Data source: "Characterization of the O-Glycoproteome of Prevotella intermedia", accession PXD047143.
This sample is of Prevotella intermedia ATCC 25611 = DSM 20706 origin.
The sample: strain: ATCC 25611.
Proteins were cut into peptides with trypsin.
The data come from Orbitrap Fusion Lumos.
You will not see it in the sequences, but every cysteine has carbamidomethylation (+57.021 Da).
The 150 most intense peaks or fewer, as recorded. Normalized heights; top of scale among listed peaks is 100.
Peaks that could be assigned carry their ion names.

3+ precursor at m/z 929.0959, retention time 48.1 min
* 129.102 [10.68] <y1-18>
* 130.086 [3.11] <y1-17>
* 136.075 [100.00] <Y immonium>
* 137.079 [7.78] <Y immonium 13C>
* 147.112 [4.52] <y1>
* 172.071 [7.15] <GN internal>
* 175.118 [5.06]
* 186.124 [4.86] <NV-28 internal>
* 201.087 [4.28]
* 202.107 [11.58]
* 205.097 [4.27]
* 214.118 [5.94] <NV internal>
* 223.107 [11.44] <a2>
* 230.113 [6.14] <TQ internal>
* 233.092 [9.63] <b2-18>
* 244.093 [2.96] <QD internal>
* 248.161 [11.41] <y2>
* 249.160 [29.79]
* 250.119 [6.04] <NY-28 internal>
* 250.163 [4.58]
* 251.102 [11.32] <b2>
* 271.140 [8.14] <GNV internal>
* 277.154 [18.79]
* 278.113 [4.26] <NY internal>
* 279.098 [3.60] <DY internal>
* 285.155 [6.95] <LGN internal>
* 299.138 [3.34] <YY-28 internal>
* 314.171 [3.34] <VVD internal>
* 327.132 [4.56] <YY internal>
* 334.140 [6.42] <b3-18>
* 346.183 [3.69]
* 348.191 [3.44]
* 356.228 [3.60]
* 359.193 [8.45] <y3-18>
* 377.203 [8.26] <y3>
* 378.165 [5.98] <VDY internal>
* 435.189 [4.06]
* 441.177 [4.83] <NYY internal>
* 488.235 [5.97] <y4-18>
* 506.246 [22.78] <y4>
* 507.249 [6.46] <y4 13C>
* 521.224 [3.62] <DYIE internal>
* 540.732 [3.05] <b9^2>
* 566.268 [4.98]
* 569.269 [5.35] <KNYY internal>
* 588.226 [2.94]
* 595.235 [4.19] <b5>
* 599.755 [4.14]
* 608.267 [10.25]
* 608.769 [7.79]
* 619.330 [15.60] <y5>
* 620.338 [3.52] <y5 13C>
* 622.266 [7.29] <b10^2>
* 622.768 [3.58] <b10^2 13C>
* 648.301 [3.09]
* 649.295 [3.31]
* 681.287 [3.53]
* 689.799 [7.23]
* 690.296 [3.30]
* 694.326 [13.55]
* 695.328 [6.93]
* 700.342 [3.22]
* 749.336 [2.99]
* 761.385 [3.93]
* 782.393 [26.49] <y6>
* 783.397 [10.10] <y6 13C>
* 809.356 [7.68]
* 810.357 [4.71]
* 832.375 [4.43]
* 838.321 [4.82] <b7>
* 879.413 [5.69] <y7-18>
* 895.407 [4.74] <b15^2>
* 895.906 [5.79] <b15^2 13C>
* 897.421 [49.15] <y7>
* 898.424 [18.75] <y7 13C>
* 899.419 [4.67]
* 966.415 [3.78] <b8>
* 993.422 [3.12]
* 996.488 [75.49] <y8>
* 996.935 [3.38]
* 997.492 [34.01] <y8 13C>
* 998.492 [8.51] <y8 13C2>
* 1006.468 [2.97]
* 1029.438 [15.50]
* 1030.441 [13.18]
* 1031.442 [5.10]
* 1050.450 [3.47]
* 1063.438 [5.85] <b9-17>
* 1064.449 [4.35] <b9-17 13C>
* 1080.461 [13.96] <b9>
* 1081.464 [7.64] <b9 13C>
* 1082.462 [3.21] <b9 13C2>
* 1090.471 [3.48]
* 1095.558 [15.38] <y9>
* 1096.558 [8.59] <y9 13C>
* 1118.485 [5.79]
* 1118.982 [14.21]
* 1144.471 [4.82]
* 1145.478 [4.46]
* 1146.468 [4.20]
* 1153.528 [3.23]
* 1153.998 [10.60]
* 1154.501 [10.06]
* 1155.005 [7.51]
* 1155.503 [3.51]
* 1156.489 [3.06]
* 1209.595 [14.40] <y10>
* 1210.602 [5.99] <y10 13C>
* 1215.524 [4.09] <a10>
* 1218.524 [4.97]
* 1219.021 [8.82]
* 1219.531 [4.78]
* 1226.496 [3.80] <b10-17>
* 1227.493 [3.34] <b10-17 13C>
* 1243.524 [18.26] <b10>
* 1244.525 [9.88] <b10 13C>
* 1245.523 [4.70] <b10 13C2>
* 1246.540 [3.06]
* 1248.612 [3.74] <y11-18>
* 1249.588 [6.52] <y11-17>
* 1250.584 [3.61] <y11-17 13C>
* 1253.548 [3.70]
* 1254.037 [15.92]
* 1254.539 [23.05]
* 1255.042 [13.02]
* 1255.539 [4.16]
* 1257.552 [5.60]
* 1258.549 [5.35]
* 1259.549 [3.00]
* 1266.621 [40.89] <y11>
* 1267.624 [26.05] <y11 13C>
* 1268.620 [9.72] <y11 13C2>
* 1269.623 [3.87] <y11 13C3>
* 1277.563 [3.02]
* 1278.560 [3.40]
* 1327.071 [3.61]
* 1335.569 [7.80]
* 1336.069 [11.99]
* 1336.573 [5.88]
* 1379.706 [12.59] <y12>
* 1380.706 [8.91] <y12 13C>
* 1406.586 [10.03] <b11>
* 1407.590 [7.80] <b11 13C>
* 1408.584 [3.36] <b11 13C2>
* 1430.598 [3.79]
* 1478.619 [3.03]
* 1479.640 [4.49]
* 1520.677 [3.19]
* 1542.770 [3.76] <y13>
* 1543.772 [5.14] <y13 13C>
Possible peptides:
1) YSTQDNEKNYYLGNVVDYIEETK	99%
Modifications: none; Molecular formula: C123H181N29O45; Share of listed intensity explained: 65%; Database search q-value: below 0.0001; Precursor neutral mass: 2784.266 Da; Residues the ladder does not order: Y1-S2, T3-D5, N6-E7
Likely interfering peptide: IYAEAGWNRYEGDLDGYDQGYGNR (3+, m/z 928.08): 175.118 y1 | 277.154 b2 | 346.183 y3 | 348.191 b3 | 566.268 y5 | 694.326 y6 | 809.356 y7 | 1029.438 y9 | 1144.471 y10 | 1257.552 y11